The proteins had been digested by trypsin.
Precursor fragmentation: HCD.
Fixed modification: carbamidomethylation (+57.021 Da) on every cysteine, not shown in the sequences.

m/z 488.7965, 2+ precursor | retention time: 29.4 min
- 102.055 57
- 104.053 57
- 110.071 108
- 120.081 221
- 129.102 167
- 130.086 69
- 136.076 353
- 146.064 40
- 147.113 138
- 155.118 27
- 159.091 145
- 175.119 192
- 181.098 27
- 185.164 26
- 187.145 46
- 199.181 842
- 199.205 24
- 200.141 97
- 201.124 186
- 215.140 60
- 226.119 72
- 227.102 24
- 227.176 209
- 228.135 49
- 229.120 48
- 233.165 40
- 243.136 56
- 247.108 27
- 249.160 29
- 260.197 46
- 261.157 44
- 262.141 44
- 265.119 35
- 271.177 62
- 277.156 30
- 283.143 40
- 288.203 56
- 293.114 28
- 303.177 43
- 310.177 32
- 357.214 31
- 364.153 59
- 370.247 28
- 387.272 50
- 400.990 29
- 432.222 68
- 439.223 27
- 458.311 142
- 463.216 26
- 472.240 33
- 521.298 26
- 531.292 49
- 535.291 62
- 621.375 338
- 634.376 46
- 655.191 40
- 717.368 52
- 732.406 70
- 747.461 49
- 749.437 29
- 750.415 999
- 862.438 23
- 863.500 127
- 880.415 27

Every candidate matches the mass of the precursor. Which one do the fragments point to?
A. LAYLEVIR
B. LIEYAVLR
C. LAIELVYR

It's B: LIEYAVLR. A count of matched b and y ions gives 4 for A, 8 for B and 2 for C.

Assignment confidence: 99%
Ions assigned: y6 at 750.42, a2 at 199.18, immonium Y at 136.08, y5 at 621.38, b2 at 227.18, y1 at 175.12, y4 at 458.31, y7 at 863.50, y6-18 at 732.41, y2-17 at 271.18, int IE-28 at 215.14, int EYA at 364.15, immonium E at 102.06, y2 at 288.20, int IE at 243.14, y3 at 387.27, int EY-28 at 265.12, y3-17 at 370.25, int EY at 293.11, int EYAV at 463.22
Probably mixed in: KIDDYLWVEQR (3+), giving y2 at 303.18, b3 at 357.21, y3 at 432.22, b4 at 472.24, y4 at 531.29, y5 at 717.37